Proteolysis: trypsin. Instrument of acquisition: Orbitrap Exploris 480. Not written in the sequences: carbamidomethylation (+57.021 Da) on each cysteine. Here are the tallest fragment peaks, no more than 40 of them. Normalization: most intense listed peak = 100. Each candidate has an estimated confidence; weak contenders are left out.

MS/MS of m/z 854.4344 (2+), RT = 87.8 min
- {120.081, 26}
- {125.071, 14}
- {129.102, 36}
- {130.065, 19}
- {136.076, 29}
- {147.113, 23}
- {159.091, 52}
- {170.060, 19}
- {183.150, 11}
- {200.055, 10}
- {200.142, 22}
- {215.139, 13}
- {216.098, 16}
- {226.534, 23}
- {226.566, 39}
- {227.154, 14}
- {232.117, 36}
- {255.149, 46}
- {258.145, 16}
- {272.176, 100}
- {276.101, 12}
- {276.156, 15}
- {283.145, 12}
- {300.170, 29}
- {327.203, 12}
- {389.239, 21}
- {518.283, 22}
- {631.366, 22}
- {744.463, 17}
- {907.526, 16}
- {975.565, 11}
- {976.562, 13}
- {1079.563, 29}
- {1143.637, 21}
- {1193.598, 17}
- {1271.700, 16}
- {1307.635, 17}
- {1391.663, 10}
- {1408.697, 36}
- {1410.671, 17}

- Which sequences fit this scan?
  WLTNNGDYLLELEK
How sure: 0.99

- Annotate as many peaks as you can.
  147.113  y1+ +K
276.156  y2+ +E
389.239  y3+ +L
518.283  y4+ +E
631.366  y5+ +L
907.526  y7+ +YL
1079.563  y9+ +GD
1193.598  y10+ +N
1307.635  y11+ +N
1408.697  y12+ +T
300.170  b2+ +WL
129.102  y1-H2O+
258.145  y2-H2O+
1391.663  y12-NH3+
272.176  a2+
215.139  LT internal
216.098  TN internal
136.076  imm(Y)
159.091  imm(W)

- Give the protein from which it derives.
  PLP-dependent enzyme possibly involved in cell wall biogenesis (Ferpe_1104, H9UCG5), residues 27 to 40.

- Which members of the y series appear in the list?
  y1, y2, y3, y4, y5, y7, y9, y10, y11 and y12.